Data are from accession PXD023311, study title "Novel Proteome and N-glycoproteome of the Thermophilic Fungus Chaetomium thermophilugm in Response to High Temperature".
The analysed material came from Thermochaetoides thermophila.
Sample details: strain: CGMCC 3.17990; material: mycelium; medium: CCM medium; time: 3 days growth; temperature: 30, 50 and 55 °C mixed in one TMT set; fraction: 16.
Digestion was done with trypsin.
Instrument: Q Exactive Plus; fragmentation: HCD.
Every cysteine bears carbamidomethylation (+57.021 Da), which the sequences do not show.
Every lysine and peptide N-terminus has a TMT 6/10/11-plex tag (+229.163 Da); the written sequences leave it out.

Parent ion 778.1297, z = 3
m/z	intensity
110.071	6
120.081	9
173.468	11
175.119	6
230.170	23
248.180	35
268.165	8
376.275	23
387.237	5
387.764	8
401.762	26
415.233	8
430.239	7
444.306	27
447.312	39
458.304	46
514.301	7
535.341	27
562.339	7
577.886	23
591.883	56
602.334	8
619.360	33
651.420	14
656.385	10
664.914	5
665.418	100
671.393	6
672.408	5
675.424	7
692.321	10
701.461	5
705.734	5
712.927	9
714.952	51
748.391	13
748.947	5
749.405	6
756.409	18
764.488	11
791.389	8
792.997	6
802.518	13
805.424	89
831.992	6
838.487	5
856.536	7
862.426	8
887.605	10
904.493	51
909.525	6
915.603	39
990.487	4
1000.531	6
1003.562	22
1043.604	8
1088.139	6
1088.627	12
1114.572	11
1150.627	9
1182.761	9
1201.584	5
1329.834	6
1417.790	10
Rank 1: KNTIPGLFVVGEGDAK (99%)
Mods: only the fixed ones; Formula: C98[13C]12H181N22[15N]3O29; Calculated monoisotopic mass: 2331.3771 Da; Precursor error: -4.2 ppm; Matched intensity: 69%; Source protein: AB hydrolase-1 domain-containing protein (CTHT_0007740, G0RYS6); Species: Chaetomium thermophilum; Residues whose order the peaks leave open: K1-T3, P5-G6
Peak assignments: 376.275 = y1 | 447.312 = y2 | 562.339 = y3 | 619.360 = y4 | 805.424 = y6 | 904.493 = y7 | 1003.562 = y8 | 1150.627 = y9 | 1417.790 = y12 | 802.518 = b3 | 401.762 = b3^2+ | 915.603 = b4 | 458.304 = b4^2+ | 535.341 = b6^2+ | 1182.761 = b7 | 591.883 = b7^2+ | 1329.834 = b8 | 665.418 = b8^2+ | 714.952 = b9^2+ | 764.488 = b10^2+ | 792.997 = b11^2+ | 602.334 = y4-17 | 887.605 = a4 | 268.165 = int. IPG | 415.233 = int. PGLF | 514.301 = int. PGLFV | 120.081 = imm. F | 230.170 = whole tag